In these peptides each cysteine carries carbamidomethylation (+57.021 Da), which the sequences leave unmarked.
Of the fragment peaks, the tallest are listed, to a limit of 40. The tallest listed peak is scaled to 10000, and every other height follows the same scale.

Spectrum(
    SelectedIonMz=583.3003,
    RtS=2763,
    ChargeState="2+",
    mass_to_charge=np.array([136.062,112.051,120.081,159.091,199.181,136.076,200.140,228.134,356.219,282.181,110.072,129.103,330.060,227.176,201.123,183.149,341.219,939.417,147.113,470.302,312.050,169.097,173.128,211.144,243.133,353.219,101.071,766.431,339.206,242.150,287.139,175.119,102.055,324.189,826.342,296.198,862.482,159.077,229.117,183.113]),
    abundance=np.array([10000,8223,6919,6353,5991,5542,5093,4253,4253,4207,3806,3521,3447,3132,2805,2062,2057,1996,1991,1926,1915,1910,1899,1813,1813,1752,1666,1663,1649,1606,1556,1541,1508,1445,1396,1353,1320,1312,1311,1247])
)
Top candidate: LLLDN(+0.98)GFNMK
Confidence: low, 45%
Lower-ranked matches: other, low, 55%
Identified fragments:
147.113,y_1
826.342,y_7
939.417,y_8
227.176,b_2
129.103,y_1-H2O
199.181,a_2
120.081,imm. F

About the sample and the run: The sample was prepared from Saccharomyces cerevisiae. Recorded for this sample: material: affinity-purified protein complexes from cell lysate; medium: YPD rich medium; time: grown to OD600 1.0; extract: anti-FLAG or IgG bead affinity purification, on-bead trypsin digest. The protein sample was treated with trypsin for digestion. MS instrument: Q Exactive HF | fragmentation: HCD.